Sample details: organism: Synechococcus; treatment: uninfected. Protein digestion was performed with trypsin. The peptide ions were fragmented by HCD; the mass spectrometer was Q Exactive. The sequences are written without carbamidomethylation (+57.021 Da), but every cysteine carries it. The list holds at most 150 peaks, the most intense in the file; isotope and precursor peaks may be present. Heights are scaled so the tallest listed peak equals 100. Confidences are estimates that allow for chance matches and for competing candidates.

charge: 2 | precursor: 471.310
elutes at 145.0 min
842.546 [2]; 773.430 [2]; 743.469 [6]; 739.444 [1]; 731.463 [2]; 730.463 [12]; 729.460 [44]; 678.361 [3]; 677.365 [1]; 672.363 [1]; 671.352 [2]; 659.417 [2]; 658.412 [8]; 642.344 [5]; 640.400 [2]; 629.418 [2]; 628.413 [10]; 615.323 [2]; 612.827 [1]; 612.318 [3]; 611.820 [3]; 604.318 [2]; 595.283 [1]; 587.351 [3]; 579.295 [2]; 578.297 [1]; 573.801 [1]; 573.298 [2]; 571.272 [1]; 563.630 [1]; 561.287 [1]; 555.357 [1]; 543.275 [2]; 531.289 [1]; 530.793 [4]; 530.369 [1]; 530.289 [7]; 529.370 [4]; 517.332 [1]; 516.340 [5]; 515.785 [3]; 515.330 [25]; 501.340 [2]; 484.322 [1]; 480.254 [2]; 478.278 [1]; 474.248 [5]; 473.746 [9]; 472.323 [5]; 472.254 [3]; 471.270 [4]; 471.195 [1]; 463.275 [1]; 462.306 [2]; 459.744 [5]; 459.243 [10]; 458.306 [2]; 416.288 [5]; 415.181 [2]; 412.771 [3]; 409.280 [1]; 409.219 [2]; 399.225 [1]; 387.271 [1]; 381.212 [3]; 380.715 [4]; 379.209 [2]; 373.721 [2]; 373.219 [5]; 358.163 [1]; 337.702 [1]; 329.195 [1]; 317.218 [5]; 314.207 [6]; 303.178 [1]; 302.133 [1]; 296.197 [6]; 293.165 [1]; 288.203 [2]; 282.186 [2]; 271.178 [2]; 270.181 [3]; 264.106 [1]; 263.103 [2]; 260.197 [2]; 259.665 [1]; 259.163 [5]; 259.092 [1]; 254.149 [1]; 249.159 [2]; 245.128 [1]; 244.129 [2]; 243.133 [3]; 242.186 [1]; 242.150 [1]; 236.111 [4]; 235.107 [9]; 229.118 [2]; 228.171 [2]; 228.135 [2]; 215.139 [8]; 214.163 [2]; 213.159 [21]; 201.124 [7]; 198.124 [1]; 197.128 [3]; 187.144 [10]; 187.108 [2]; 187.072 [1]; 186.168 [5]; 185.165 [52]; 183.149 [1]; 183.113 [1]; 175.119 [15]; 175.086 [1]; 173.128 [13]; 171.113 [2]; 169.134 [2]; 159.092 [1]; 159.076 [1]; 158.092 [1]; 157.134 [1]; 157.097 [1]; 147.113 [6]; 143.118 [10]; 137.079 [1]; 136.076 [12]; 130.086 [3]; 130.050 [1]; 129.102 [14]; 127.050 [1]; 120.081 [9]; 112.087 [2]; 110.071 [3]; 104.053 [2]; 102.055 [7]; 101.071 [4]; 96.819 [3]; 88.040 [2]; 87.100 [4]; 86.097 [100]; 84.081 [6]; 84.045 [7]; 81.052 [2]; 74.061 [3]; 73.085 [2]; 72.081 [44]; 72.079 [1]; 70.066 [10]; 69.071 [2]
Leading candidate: VITLGAVIR 99%
Chemical formula: C43H80N12O11
Calculated monoisotopic mass: 940.6070 Da
Bond coverage: 8 of 8
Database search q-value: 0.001
Observed mass: 940.605 Da
Termini: one end was not made by the enzyme
Residues whose order the peaks leave open: none
Assignments: imm. V = 72.081, imm. V 13C = 73.085, imm. T = 74.061, imm. L/I = 86.097, imm. L/I 13C = 87.100, imm. R-NH3 = 112.087, int. LG-CO = 143.118, y1-NH3 = 158.092, int. LG = 171.113, y1 = 175.119, a2 = 185.165, a2 13C = 186.168, int. IT-CO = 187.144, int. IT-H2O = 197.128, b2 = 213.159, b2 13C = 214.163, int. IT = 215.139, int. GAV = 228.135, int. LGA = 242.150, y2-NH3 = 271.178, y2 = 288.203, b3-H2O = 296.197, b3 = 314.207, y3 = 387.271, b4-H2O = 409.280, y8-H2O++ = 412.771, y4 = 458.306, p-H2O++ = 462.306, y5 = 515.330, y6 = 628.413, y6 13C = 629.418, y7 = 729.460, y7 13C = 730.463, y7 13C2 = 731.463, y8 = 842.546